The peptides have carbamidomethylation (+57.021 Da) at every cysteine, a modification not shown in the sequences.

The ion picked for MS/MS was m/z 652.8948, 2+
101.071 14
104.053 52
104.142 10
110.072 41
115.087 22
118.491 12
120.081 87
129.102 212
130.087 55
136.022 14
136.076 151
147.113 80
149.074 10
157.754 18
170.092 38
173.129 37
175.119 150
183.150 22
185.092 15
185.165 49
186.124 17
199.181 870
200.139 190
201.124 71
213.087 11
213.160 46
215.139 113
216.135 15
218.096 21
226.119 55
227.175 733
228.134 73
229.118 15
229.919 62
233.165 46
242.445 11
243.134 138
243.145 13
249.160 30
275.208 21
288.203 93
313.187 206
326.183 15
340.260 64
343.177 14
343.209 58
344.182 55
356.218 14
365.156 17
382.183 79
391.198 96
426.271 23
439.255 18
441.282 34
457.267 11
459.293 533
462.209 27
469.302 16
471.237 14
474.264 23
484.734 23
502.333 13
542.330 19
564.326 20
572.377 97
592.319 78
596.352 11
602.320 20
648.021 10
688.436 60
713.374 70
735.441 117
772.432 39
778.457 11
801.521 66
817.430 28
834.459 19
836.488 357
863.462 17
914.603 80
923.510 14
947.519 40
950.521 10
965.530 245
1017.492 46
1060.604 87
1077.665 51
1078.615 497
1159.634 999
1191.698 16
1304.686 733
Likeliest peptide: LLLETYLPSKK [very high]
PTMs: none
Formula: C62H105N13O17
Calculated monoisotopic mass: 1303.7751 Da
Precursor error: -0.1 ppm
Explained intensity: 54%
Bond coverage: 9 of 10
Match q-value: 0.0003
From protein: Nucleolar protein 56 (Nop56, Q9D6Z1)
Protein positions: 78-88
Order taken from the database: P8-S9
Peak annotations: y1-H2O = 129.10, y1-NH3 = 130.09, Imm-Y = 136.08, y1 = 147.11, internal PS = 185.09, a2 = 199.18, internal LE-CO = 215.14, internal SK = 216.14, b2 = 227.18, internal LE = 243.13, y2 = 275.21, internal PSK = 313.19, b3 = 340.26, internal LET = 344.18, internal LLE = 356.22, internal LPSK = 426.27, y4-H2O = 441.28, internal LLET = 457.27, y4 = 459.29, b4 = 469.30, y8-H2O++ = 474.26, y5 = 572.38, y10++ = 596.35, y6 = 735.44, y7 = 836.49, y8-H2O = 947.52, y8 = 965.53, y9-H2O = 1060.60, y9 = 1078.62, y10 = 1191.70

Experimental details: Organism: Mus musculus. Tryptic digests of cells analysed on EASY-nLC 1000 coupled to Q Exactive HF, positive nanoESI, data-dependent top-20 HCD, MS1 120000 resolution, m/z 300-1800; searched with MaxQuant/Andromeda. Digestion: trypsin. Acquisition instrument: Q Exactive HF. Fragment m/z values are singly charged equivalents where a charge could be assigned, and as recorded otherwise.